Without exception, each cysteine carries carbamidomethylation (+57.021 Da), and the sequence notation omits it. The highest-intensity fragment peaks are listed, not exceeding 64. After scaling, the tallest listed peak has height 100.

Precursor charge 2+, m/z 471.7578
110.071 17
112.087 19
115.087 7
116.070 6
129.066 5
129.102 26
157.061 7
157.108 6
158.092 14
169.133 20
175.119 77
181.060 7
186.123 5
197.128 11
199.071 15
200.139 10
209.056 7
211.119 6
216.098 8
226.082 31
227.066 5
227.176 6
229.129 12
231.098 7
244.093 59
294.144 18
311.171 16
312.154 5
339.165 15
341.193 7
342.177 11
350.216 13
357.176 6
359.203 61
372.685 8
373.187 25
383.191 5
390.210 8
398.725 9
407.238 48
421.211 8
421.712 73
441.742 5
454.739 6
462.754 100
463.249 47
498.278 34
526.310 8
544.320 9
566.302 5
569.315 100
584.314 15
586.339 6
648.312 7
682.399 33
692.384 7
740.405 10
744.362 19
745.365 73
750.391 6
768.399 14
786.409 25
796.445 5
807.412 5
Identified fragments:
y1: 175.119
y3: 359.203
y5: 586.339
y6^2: 350.216
y7^2: 407.238
b2: 244.093
b3: 357.176
b5: 584.314
b7: 768.399
y1-H2O: 157.108
y1-NH3: 158.092
y3-H2O: 341.193
y3-NH3: 342.177
y4-NH3: 498.278
y5-NH3: 569.315
y6-NH3: 682.399
y7-NH3: 796.445
y7-NH3^2: 398.725
b2-H2O: 226.082
b2-NH3: 227.066
b3-H2O: 339.165
b5-H2O: 566.302
b7-H2O: 750.391
a2: 216.098
a7: 740.405
prec-H2O^2: 462.754
prec-NH3^2: 463.249
immonium R-NH3: 112.087
Assignment: ENIARPSR [99%]
PTMs: none; Explained intensity: 60%; Bond coverage: 5 of 7; Precursor neutral mass: 941.501 Da; Peptide ends: one end was not made by the enzyme

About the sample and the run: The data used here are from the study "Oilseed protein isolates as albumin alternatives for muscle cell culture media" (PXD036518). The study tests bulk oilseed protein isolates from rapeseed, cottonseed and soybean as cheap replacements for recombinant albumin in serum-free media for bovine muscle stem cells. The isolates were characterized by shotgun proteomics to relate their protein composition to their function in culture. Conditions of this sample: organism: Glycine max; material: soybean protein isolate; extract: alkaline extraction, acid precipitation, soluble at pH 7.2, ultrafiltration 3 kDa. The peptides result from digestion with trypsin. Instrument used: Orbitrap Exploris 480. Fragmentation used: HCD.